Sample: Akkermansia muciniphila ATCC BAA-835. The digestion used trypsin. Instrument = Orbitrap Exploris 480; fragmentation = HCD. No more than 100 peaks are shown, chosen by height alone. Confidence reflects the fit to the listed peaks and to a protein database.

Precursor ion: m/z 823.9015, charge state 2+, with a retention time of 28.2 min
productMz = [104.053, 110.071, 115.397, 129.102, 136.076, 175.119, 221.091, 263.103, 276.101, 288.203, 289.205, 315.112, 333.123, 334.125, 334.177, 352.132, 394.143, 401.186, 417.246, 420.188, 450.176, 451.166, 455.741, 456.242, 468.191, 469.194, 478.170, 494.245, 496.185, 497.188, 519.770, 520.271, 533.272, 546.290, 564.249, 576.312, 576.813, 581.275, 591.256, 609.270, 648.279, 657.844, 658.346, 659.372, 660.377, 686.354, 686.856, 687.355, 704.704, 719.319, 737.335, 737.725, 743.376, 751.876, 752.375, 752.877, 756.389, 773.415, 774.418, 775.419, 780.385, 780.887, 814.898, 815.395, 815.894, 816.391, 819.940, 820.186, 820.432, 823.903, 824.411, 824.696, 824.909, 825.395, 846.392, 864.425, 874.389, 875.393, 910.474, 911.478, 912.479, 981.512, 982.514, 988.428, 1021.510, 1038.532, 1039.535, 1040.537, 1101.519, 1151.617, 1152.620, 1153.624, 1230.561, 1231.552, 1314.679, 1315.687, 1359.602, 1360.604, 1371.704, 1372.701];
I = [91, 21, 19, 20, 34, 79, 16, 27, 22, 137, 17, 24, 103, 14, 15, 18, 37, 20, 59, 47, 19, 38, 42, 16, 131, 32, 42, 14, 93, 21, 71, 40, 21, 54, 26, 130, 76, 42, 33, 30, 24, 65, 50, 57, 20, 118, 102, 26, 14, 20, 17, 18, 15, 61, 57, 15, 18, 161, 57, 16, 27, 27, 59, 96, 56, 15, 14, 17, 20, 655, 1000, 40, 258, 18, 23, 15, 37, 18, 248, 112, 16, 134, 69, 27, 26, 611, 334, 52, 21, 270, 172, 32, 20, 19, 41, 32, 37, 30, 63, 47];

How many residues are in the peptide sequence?
15 residues long.

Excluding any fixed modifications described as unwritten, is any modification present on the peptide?
No reportable modification.

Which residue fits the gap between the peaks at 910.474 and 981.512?
The spacing comes out at 71.038. That corresponds to alanine (A), residue mass 71.037.

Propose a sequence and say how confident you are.
SGMGYLGAHNLEELR (confidence 99%)

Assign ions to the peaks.
prec(2+) M+1 = 824.411, prec(2+) = 823.903, y9 = 1038.532, y9 M+1 = 1039.535, y10 = 1151.617, prec(2+) M+2 = 824.909, y7 = 910.474, y10 M+1 = 1152.620, y6 = 773.415, y2 = 288.203, y8 = 981.512, a5 = 468.191, y10(2+) = 576.312, y12(2+) = 686.354, y7 M+1 = 911.478, b4 = 333.123, y12(2+) M+1 = 686.856, prec-NH3(2+) = 815.395, b5 = 496.185, immonium M = 104.053, y1 = 175.119, y10(2+) M+1 = 576.813, y9(2+) = 519.770, y8 M+1 = 982.514, y11(2+) = 657.844, y12 = 1371.704, y13(2+) = 751.876, prec-H2O(2+) = 814.898, y3 = 417.246, y6 M+1 = 774.418, y13(2+) M+1 = 752.375, y5 = 659.372, prec-NH3(2+) M+1 = 815.894, y4 = 546.290, y9 M+2 = 1040.537, y11(2+) M+1 = 658.346, y12 M+1 = 1372.701, y7(2+) = 455.741, a6 = 581.275, y11 = 1314.679, y9(2+) M+1 = 520.271, b13 = 1359.602, b9 = 874.389, immonium Y = 136.076, b6-H2O = 591.256, y11 M+1 = 1315.687, a5 M+1 = 469.194, y10 M+2 = 1153.624, b6 = 609.270, b13 M+1 = 1360.604, y14(2+) M+1 = 780.887, b10 = 988.428, y14(2+) = 780.385, y9-NH3 = 1021.510, y12(2+) M+2 = 687.355, b4-H2O = 315.112, b7-H2O = 648.279, a9 = 846.392, b3 = 276.101, b5 M+1 = 497.188, b11 = 1101.519, immonium H = 110.071, y5 M+1 = 660.377, b8-H2O = 719.319, b12 = 1230.561, b9 M+1 = 875.393, internal MGY = 352.132, y6-NH3 = 756.389, y2 M+1 = 289.205, b8 = 737.335, y7(2+) M+1 = 456.242, y6 M+2 = 775.419, internal GY = 221.091, y7 M+2 = 912.479, prec-NH3(2+) M+2 = 816.391, y13(2+) M+2 = 752.877, internal GYL = 334.177, b4 M+1 = 334.125

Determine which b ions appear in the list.
b3, b4, b5, b6, b8, b9, b10, b11, b12 and b13.

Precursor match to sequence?
The calculated value is m/z 823.9014, and the resulting error is +0.1 ppm.